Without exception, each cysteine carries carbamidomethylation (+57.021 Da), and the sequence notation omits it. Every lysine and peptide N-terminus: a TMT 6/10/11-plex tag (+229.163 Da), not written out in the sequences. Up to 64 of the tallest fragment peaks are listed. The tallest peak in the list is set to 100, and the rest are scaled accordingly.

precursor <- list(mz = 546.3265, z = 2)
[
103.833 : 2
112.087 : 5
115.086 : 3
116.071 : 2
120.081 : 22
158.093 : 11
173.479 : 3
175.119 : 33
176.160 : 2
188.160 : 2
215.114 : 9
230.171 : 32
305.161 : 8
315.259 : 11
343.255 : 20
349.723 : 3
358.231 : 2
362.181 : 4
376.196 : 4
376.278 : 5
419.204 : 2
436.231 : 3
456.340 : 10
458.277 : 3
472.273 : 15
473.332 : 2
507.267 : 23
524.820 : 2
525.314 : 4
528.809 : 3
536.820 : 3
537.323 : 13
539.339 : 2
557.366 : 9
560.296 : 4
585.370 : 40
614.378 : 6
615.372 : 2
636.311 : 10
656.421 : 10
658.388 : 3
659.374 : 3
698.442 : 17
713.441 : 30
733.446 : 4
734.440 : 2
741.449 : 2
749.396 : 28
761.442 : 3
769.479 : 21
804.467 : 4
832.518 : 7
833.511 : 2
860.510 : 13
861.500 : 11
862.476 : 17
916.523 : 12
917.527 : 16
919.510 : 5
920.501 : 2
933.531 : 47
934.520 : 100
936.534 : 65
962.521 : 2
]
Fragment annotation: y1 175.12; intact tag 230.17; b5 713.44; y7 749.40; y5 507.27; Imm-F 120.08; b1 343.26; b7 917.53; precursor-H2O^2+ 537.32; b6 860.51; y1-NH3 158.09; a1 315.26; y6 636.31; b4 656.42; b2 456.34; y2-NH3 215.11; a6 832.52; Imm-R-NH3 112.09; y3-NH3 362.18; y4 436.23; y4-NH3 419.20
Top hit: LLEAGFGR
Match confidence: 0.99
PTMs: only the fixed ones
Elemental formula: C47[13C]4H83N12[15N]O13
Share of listed intensity explained: 41%
Cleavages seen: 7 of 7
Protein match: Uncharacterized protein (CHLRE_19g751197v5, A0A2K3CNG0)
Residues: 333-340
Organism: Chlamydomonas reinhardtii
Neutral mass: 1090.638 Da
Order taken from the database: none

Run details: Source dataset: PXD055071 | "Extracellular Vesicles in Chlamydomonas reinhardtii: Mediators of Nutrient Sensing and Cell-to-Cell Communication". The sample under study is from Chlamydomonas reinhardtii. The protease here was trypsin. MS2 spectra: HCD, acquired on Orbitrap Fusion.